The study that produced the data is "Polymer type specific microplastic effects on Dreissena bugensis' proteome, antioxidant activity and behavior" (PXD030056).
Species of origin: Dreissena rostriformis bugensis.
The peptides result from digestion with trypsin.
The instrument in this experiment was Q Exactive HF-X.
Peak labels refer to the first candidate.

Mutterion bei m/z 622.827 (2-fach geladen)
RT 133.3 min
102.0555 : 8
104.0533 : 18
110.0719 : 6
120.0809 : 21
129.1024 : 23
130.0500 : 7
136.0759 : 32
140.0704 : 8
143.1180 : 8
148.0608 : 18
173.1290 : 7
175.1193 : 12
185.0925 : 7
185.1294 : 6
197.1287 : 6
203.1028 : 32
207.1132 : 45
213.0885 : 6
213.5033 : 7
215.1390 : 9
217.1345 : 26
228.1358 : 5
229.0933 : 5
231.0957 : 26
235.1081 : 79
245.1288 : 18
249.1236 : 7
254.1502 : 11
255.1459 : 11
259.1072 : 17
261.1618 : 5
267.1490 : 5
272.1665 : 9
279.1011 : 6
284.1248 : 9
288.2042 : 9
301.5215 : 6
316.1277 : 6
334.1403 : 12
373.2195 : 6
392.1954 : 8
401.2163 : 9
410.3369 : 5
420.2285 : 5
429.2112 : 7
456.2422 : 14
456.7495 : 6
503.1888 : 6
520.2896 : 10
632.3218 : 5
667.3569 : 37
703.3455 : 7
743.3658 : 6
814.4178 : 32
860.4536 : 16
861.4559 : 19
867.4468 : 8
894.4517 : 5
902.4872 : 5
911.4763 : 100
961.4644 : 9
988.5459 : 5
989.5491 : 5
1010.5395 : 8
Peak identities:
m/z 911.4763: y7
m/z 235.1081: b2
m/z 207.1132: a2
m/z 667.3569: y5
m/z 814.4178: y6
m/z 136.0759: Imm-Y
m/z 217.1345: internal-PF-CO
m/z 120.0809: Imm-F
m/z 245.1288: internal-PF
m/z 456.2422: y7²⁺
m/z 175.1193: y1
m/z 255.1459: y2-NH3
m/z 520.2896: y4
m/z 1010.5395: y8
m/z 392.1954: internal-PFF
m/z 249.1236: internal-FT
m/z 197.1287: internal-VP
m/z 373.2195: y3
m/z 894.4517: y7-NH3
Best match: YAVPFFFTPR
Match confidence: 99%
Modifications: none
Chemical formula: C64H85N13O13
Backbone bonds with an ion: 7 of 9
Neutral mass: 1243.639 Da